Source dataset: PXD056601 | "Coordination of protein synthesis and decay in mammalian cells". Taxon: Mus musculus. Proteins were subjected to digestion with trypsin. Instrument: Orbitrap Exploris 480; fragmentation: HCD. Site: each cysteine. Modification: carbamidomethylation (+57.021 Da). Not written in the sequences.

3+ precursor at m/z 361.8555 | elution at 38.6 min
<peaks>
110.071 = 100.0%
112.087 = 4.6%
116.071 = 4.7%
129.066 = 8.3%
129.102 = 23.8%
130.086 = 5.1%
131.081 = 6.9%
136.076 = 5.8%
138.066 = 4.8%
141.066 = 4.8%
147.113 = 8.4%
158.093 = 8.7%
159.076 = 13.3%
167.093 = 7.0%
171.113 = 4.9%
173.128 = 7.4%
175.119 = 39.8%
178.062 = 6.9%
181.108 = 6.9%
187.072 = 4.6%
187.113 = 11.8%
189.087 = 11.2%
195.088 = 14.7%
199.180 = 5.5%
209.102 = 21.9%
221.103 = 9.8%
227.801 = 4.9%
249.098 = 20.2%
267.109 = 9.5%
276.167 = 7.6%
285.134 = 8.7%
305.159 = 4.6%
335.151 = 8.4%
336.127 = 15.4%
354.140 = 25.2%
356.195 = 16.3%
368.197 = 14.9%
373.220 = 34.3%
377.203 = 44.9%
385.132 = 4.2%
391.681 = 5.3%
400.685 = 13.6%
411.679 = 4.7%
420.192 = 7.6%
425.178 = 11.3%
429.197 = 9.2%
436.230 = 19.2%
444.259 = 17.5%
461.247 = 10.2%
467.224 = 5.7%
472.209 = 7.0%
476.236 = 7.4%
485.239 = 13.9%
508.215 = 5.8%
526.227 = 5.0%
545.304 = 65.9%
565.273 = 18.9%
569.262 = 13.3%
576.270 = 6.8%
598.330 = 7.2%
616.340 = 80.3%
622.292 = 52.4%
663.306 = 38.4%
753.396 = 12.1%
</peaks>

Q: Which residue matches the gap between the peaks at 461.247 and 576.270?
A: The residue matching the gap of 115.023 is aspartate (D), residue mass 115.027.

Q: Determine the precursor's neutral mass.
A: In daltons, 1082.545, from (m/z − 1.00728) × 3.

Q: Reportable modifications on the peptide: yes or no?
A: No, there is none to report.

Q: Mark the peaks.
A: 175.119 y1 +R; 461.247 y4 +QAS; 576.270 y5 +D; 663.306 y6 +S; 400.685 y7 2+ +H; 429.197 y8 2+ +G; 158.093 y1-NH3; 391.681 y7-H2O 2+; 420.192 y8-H2O 2+; 199.180 a2; 110.071 immonium H; 112.087 immonium R-NH3

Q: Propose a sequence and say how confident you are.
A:
- LLGHSDQASR [95%]
Further peaks fit a co-eluting peptide: LSEHATAPTR (3+, m/z 361.52): 276.167 y2; 373.220 y3; 444.259 y4; 467.224 b4; 545.304 y5; 616.340 y6; 753.396 y7